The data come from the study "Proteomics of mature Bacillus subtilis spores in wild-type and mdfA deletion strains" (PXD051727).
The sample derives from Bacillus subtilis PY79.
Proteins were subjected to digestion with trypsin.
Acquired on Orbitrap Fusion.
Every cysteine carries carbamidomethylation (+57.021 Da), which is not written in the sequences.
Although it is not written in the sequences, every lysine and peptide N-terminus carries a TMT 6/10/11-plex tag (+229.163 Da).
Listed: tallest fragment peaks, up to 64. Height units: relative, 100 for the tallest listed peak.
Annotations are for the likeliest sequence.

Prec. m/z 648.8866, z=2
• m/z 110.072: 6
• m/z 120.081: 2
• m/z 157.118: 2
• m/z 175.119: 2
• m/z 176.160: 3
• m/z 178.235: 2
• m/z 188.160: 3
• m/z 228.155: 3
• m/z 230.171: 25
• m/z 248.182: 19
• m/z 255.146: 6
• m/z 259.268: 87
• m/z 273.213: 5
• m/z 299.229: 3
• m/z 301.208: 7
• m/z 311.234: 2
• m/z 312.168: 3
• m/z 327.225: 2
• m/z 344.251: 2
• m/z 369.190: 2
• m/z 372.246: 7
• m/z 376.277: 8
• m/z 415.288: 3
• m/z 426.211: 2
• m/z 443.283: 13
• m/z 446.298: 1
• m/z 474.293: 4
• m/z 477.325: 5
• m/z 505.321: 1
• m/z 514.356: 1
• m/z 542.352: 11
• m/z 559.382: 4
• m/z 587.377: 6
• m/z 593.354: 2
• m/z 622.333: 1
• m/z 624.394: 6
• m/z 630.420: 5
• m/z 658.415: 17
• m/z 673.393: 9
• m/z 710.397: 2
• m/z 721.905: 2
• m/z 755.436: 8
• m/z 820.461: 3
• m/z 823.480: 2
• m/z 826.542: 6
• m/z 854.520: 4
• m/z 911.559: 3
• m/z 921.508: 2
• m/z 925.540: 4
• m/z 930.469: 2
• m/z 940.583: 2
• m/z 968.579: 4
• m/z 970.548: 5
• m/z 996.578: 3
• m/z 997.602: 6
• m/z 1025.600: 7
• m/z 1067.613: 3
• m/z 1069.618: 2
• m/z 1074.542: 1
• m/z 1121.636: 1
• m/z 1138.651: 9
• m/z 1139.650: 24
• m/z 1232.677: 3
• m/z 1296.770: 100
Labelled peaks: 376.277 [y1 +K]; 477.325 [y2 +T]; 624.394 [y3 +F]; 755.436 [y4 +M]; 925.540 [y6 +AV]; 996.578 [y7 +A]; 301.208 [b1 +A]; 372.246 [b2 +A]; 443.283 [b3 +A]; 542.352 [b4 +V]; 673.393 [b5 +M]; 820.461 [b6 +F]; 921.508 [b7 +T]; 273.213 [a1]; 344.251 [a2]; 415.288 [a3]; 514.356 [a4]; 120.081 [F immonium]; 230.171 [cleaved tag]
Possible sequences:
* AAAVMFTK (0.90)
Modified residues: only the fixed ones | Calculated mass: 1295.7677 Da | Mass error: -7.0 ppm | Intensity explained: 25% | Cleavages seen: 7 of 7 | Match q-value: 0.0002 | Species: Bacillus subtilis | Observed mass: 1295.759 Da | Residues whose order the peaks leave open: none